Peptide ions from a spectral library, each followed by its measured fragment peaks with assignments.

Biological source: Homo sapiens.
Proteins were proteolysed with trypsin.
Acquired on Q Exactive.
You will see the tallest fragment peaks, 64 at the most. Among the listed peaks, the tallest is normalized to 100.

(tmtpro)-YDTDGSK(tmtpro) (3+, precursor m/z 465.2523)
[305.215,22] (intact tag)
[388.286,7]
[427.988,5]
[446.000,2]
[451.322,100] (y1)
[459.370,12]
[468.277,45] (b1)
[485.302,2]
[538.350,24] (y2)
[574.394,11]
[577.362,8] (y3-H2O)
[583.297,61] (b2)
[587.308,3]
[595.372,25] (y3)
[640.323,4]
[656.356,3] (a3)
[666.338,18] (b3-H2O)
[674.376,4]
[684.350,24] (b3)
[692.387,4] (y4-H2O)
[710.395,5] (y4)
[799.377,20] (b4)
[856.397,11] (b5)
[1073.393,8]
Confidence in the match: 0.99

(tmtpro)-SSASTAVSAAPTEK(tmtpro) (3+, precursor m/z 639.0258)
[305.214,5] (intact tag)
[396.214,2]
[405.220,2]
[418.299,3]
[451.319,15] (y1)
[459.369,4]
[479.279,3] (b2)
[547.342,2]
[580.362,13] (y2)
[619.337,4] (b4-H2O)
[637.346,6] (b4)
[681.411,8] (y3)
[691.393,5]
[720.383,11] (b5-H2O)
[732.462,4]
[738.394,13] (b5)
[760.450,9] (y4-H2O)
[778.462,100] (y4)
[791.420,4] (b6-H2O)
[809.430,33] (b6)
[849.498,8] (y5)
[908.498,14] (b7)
[1077.811,7]
[1117.656,19]
[1120.668,23]
[1122.679,11]
[1137.605,10] (b10)
Confidence in the match: 0.99